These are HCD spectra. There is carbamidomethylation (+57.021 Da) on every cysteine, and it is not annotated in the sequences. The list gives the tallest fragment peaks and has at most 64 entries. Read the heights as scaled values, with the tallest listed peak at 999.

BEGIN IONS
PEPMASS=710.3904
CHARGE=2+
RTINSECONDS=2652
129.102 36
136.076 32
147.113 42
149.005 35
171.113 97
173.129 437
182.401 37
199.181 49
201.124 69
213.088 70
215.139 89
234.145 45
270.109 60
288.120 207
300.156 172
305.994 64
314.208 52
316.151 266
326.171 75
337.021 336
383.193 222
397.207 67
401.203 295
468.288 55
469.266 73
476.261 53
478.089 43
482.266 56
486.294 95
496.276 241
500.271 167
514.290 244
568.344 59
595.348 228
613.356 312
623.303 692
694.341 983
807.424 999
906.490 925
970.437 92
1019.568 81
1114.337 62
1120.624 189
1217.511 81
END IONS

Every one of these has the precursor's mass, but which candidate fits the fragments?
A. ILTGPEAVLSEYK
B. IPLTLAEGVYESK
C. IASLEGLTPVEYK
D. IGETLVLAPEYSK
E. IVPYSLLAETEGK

IGETLVLAPEYSK (D). Per candidate, the matched b and y ions number 1 for A, 2 for B, 3 for C, 13 for D and 1 for E.

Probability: 99%
Labelled peaks:
147.113: y1
234.145: y2
397.207: y3
623.303: y5
694.341: y6
807.424: y7
906.490: y8
1120.624: y10
171.113: b2
300.156: b3
401.203: b4
514.290: b5
613.356: b6
129.102: y1-H2O
383.193: b4-H2O
496.276: b5-H2O
595.348: b6-H2O
486.294: a5
215.139: int(TL)
270.109: int(GET-H2O)
288.120: int(GET)
314.208: int(TLV)
136.076: imm(Y)